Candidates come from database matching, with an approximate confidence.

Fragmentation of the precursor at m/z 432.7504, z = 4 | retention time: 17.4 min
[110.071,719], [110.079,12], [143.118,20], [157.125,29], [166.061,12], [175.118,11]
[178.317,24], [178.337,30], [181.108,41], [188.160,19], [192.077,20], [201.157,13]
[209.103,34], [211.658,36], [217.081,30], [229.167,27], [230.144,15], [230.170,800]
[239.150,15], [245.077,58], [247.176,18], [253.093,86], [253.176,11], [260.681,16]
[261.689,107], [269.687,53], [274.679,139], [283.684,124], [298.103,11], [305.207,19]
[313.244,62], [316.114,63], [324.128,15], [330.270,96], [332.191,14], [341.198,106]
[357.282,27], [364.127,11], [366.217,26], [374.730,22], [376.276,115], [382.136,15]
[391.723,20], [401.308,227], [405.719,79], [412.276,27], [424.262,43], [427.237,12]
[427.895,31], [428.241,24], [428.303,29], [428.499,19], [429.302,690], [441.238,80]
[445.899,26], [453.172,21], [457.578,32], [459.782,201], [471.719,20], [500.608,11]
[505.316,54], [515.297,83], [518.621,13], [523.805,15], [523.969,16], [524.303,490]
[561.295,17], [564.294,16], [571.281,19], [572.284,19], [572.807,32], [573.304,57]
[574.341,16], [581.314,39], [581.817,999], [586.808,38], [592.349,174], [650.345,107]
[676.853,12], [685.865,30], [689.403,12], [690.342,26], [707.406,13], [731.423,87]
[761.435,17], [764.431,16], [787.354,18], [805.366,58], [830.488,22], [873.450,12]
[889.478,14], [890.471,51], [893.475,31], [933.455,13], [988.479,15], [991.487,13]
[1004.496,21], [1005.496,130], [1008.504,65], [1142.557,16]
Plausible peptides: {"K(+229.16)AHDEAVRSEK(+229.16)": "95%"}
Formula: C68[13C]8H128N20[15N]2O23; Monoisotopic mass: 1726.9732 Da; Intensity explained: 80%; Cleavages seen: 10 of 10; From protein: Pescadillo homolog (PES1, O00541); Organism: Homo sapiens
Ions assigned:
y(8)^2 581.817
whole tag 230.170
imm H 110.071
b(2) 429.302
y(7)^2 524.303
a(2) 401.308
y(6)^2 459.782
y(3) 592.349
b(3)-H2O^2 274.679
b(3)^2 283.684
y(1) 376.276
y(9)^2 650.345
b(4)^2 341.198
a(1) 330.270
y(4)-NH3 731.423
HD internal 253.093
y(7)-H2O^2 515.297
b(6)^2 441.238
b(5)^2 405.719
DEA internal 316.114
DE internal 245.077
y(8)-NH3^2 573.304
y(2) 505.316
y(5)^2 424.262
AH-CO internal 181.108
AH internal 209.103
y(8)-H2O^2 572.807
y(10)^3 457.578
y(10)^2 685.865
SE internal 217.081
b(2)-NH3 412.276
y(4)-NH3^2 366.217
y(5)-NH3 830.488
y(4)^2 374.730
AHDE internal 453.172
y(3)-H2O 574.341
HDE internal 382.136
AHD internal 324.128
b(4)-H2O^2 332.191
b(10)^2 676.853
DEA-H2O internal 298.103
HDE-H2O internal 364.127

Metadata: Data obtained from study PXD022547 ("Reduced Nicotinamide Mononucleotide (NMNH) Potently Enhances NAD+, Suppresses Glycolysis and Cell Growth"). The sample material stems from Homo sapiens. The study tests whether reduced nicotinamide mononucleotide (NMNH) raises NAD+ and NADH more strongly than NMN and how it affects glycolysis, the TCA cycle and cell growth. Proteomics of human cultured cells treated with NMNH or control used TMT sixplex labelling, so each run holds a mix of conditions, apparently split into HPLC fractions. Sample details: material: cultured cells. Peptides were produced with trypsin as the protease. Note that the data were acquired on Orbitrap Fusion Lumos with HCD fragmentation.